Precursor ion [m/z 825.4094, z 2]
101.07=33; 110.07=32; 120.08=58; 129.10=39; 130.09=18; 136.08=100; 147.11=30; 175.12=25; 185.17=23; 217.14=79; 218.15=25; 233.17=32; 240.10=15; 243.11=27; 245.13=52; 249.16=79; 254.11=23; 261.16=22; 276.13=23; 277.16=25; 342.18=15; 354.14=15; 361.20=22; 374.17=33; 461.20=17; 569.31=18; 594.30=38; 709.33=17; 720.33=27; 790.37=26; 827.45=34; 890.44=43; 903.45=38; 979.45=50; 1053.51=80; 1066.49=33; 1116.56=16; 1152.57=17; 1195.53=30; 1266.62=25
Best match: YIEQNVLDQDVDAK
Certainty: 0.90
Modified residues: none
Elemental formula: C71H112N18O27
Share of listed intensity explained: 33%
Backbone bonds with an ion: 6 of 13
Source protein: UBX domain-containing protein (CAALFM_C406740CA, Q5A0W1)
Protein positions: 453-466
Taxon: Candida albicans
Observed mass: 1648.804 Da
Residues the ladder does not order: Y1-I2, E3-Q4, N5-V6, D8-D12
Peak labels: 147.11 is y_1; 218.15 is y_2; 790.37 is y_7; 903.45 is y_8; 1116.56 is y_10; 277.16 is b_2; 129.10 is y_1-18; 130.09 is y_1-17; 249.16 is a_2; 342.18 is int(QNV); 101.07 is Imm-Q; 136.08 is Imm-Y

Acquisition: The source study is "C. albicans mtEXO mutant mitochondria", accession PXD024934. The sample was prepared from Candida albicans. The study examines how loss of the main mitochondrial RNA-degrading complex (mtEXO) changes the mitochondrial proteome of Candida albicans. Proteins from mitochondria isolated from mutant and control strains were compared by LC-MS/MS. The sample: material: isolated mitochondria; extract: FASP trypsin digest. The peptides come from proteins digested with trypsin. Tandem mass spectra were obtained on LTQ Orbitrap Elite by means of HCD fragmentation.